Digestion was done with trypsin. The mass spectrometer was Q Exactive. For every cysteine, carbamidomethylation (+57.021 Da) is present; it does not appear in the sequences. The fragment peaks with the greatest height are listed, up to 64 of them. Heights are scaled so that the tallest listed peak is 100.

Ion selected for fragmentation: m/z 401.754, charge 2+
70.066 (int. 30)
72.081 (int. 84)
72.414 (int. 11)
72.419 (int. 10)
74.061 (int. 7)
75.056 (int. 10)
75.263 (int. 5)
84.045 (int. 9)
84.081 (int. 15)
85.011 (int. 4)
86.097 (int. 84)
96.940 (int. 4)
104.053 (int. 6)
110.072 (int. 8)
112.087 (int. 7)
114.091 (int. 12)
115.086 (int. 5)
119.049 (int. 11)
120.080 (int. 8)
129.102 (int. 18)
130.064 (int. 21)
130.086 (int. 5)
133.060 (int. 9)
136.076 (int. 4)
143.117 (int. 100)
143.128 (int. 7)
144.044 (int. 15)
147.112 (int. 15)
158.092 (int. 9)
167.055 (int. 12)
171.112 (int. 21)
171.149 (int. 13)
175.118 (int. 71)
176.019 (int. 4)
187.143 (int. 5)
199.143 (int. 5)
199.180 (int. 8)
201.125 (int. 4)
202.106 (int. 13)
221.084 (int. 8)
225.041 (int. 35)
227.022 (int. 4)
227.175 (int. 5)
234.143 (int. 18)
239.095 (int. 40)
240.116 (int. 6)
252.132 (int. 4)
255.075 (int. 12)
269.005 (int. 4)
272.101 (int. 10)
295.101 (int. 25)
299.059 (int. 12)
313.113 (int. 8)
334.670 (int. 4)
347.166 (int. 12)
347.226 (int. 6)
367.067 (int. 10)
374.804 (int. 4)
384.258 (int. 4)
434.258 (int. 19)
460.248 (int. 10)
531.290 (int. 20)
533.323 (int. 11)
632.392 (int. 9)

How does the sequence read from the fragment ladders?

Given a precursor m/z of 401.754 and a charge of 2+, the neutral mass equals 801.493 Da.

y series (read from the C-terminus; start 19.018, water plus a proton):
y1 147.112: +128.094 = K
y2 234.143: +87.031 = S
y3 347.226: +113.083 = L/I
y4 434.258: +87.032 = S
y5 533.323: +99.065 = V
y6 632.392: +99.069 = V
The gap from the last y ion to the whole peptide (MH+) is 170.11, which corresponds to a gap, perhaps A + V, or G + L/I

Sequence with mass gaps: <gap 170.11>VVSLSK. Leu and Ile weigh the same, so both are written L.

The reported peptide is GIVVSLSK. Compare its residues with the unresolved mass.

170.11: GI, 170.106 by calculation
Calculated mass 801.496 Da; observed 801.493 Da.

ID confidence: very strong, 99%
Identified fragments:
72.08 V immonium
84.08 K-NH3 immonium
86.10 L/I immonium
129.10 y(1)-H2O
130.09 y(1)-NH3
143.12 a(2)
147.11 y(1)
171.11 b(2)
234.14 y(2)
347.23 y(3)
434.26 y(4)
533.32 y(5)
632.39 y(6)